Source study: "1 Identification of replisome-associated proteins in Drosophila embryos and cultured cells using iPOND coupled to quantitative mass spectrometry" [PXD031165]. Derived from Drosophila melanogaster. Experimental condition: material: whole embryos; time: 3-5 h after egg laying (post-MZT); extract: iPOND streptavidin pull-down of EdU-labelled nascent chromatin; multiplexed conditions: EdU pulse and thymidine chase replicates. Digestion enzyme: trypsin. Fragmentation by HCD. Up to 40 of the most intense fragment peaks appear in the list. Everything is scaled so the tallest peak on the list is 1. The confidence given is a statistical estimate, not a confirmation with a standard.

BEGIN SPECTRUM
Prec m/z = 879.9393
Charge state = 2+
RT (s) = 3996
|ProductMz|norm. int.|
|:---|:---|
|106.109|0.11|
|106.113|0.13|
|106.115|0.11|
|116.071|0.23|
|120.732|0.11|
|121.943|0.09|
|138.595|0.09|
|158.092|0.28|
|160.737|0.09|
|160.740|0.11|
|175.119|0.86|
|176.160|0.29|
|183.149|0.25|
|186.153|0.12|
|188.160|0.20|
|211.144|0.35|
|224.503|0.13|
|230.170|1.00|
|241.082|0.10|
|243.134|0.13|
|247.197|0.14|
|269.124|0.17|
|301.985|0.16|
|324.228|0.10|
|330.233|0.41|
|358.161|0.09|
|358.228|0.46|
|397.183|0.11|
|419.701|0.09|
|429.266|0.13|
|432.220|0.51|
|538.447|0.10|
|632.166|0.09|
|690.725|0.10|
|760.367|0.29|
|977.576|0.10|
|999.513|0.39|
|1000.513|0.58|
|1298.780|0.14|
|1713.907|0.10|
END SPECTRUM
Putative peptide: [TMT6plex]-QASEDPLLEDQER (fairly high, 90%)
Molecular formula: C70[13C]4H120N19[15N]O29 | Calculated mass: 1757.8635 Da | Precursor error: +0.3 ppm | Bonds covered: 5 of 12 | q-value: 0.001 | Measured neutral mass: 1757.864 Da
Peak labels: y(1)-NH3 = 158.09 | y(1) = 175.12 | tag ion = 230.17 | int. PLL = 324.23 | a(1) = 330.23 | int. LED = 358.16 | b(1) = 358.23 | b(2) = 429.27 | y(3) = 432.22 | b(5) = 760.37 | y(8) = 999.51